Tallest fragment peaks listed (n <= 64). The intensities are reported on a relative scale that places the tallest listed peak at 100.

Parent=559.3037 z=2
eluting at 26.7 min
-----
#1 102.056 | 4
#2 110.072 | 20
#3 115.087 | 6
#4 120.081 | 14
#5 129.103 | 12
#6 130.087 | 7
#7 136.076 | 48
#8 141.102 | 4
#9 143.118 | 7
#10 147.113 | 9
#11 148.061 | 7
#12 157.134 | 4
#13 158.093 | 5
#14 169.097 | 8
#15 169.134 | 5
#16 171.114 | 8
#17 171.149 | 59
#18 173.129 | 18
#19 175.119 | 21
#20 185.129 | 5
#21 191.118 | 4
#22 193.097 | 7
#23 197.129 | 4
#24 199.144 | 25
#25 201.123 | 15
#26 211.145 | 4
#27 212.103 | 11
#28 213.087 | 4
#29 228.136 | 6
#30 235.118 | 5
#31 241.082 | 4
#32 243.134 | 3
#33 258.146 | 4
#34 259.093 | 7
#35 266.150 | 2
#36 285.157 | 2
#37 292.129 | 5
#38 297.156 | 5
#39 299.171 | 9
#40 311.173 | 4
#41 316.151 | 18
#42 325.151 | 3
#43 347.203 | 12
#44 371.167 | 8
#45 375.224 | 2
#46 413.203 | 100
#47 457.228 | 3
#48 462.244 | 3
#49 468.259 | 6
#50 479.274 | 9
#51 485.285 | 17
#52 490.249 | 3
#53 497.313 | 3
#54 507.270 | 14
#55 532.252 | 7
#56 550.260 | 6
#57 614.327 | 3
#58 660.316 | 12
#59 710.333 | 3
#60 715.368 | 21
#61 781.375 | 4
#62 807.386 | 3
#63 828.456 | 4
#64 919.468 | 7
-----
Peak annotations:
m/z 148.061: y1
m/z 316.151: y3
m/z 413.203: y4
m/z 550.260: y5
m/z 919.468: y9
m/z 199.144: b2
m/z 497.313: b5
m/z 532.252: y5-H2O
m/z 171.149: a2
m/z 266.150: int(PPA)
m/z 285.157: int(VAN)
m/z 299.171: int(ANL)
m/z 102.056: immonium E
m/z 110.072: immonium H
Peptide call: VVANLAHPPAE [0.99]
Formula: C50H80N14O15 | From protein: Protein-tyrosine kinase 2-beta (Ptk2b, Q9QVP9) | Residues: 999-1009 | Species: Mus musculus

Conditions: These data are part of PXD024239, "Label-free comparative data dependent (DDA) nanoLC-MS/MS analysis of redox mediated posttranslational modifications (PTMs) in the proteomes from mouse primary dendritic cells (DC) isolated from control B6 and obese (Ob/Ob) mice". Source organism: Mus musculus. The study asks whether obesity and type 2 diabetes-like metabolic conditions increase glycation, glycoxidation and carbonylation of proteins in antigen presenting cells. Dendritic cells were isolated from leptin-deficient Ob/Ob mice and age-matched C57BL/6 controls in biological triplicates, and label-free bottom-up proteomics mapped redox-mediated post-translational modifications. Proteolysis: trypsin. Spectrometer: Q Exactive HF.